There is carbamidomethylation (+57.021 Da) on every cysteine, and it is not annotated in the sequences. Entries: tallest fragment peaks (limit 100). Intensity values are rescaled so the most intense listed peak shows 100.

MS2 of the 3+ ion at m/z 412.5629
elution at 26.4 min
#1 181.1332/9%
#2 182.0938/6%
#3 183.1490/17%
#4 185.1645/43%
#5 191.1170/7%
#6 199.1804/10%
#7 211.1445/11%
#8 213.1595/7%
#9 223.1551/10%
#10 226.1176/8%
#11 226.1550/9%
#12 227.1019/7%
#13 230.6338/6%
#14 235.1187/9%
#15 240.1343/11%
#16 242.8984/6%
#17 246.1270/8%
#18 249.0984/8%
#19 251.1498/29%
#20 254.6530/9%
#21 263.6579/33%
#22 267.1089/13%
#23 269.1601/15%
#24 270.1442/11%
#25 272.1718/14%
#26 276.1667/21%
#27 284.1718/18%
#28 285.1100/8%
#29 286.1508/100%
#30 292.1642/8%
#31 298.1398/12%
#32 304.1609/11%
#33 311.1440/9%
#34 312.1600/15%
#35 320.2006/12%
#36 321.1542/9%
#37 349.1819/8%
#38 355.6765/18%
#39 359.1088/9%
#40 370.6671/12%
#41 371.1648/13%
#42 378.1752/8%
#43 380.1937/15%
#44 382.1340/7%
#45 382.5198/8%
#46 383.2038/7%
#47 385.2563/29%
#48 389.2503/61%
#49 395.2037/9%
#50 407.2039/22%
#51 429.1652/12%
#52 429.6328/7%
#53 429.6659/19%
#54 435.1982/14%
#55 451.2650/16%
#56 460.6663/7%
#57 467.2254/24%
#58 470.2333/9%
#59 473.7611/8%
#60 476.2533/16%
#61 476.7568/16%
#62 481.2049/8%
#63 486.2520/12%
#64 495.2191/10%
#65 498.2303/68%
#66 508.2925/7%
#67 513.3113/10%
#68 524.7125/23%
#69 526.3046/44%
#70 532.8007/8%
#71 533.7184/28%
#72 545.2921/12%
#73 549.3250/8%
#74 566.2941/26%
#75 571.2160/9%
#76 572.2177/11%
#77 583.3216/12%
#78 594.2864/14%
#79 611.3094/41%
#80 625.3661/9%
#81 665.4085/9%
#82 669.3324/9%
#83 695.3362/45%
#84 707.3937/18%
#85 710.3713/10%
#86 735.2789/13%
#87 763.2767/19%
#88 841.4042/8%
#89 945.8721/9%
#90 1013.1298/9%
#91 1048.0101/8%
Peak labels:
284.1718 y2
526.3046 y4
263.6579 y4^2+
625.3661 y5
498.2303 b4
611.3094 b5
710.3713 b6
476.7568 b8^2+
545.2921 b9^2+
395.2037 y3-H2O
508.2925 y4-H2O
481.2049 b4-NH3
594.2864 b5-NH3
470.2333 a4
583.3216 a5
380.1937 int. LEH
383.2038 int. RPE
What it could be:
1. DRPEIVLEHK [secure, 99%]
Calculated mass: 1234.6670 Da
Mass error: -0.1 ppm
Backbone bonds with an ion: 5 of 9
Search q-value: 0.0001
Protein: SPX domain-containing protein (CTHT_0008280, G0S006)
Protein positions: 337-346

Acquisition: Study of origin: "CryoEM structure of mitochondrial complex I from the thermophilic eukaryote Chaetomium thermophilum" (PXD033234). Source species: Thermochaetoides thermophila. Experimental condition: material: purified mitochondrial complex I. The protease used was trypsin. The mass spectrometer used was Orbitrap Fusion Lumos, with HCD as the fragmentation method.